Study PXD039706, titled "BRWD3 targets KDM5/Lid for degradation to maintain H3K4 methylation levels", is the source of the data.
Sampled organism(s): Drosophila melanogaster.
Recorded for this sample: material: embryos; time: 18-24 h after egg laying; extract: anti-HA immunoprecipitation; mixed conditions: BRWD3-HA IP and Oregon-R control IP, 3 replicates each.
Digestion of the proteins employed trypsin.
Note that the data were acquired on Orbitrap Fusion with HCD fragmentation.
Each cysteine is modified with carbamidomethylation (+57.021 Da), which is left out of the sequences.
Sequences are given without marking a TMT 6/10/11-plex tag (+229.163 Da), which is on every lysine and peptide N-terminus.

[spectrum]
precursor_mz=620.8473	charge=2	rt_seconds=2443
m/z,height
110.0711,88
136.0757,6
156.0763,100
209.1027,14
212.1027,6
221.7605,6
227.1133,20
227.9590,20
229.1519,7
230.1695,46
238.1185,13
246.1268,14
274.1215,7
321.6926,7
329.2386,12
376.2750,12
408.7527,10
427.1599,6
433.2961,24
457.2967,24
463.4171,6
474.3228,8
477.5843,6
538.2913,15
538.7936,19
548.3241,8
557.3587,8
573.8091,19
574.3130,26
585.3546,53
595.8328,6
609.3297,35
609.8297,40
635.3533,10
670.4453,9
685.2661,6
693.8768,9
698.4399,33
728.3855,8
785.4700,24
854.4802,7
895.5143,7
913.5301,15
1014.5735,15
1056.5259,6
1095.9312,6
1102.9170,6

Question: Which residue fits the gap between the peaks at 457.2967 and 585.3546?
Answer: Observed 128.0579, residue mass 128.0586, matched to glutamine (Q).

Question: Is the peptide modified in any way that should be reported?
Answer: None to report.

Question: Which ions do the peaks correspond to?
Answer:
156.0763: y1
227.1133: y2
329.2386: b1
457.2967: b2
585.3546: b3
698.4399: b4
785.4700: b5
913.5301: b6
1014.5735: b7
209.1027: y2-H2O
895.5143: b6-H2O
557.3587: a3
670.4453: a4
110.0711: imm. H
230.1695: intact tag

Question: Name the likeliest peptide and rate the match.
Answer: VQQISQTAH
How sure: near certain

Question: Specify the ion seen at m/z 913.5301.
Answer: It is b6 at m/z 913.5301: the first 6 residues (VQQISQ), charge 1+.

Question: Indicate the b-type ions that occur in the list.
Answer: b1, b2, b3, b4, b5, b6 and b7.

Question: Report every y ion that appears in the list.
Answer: y1 and y2.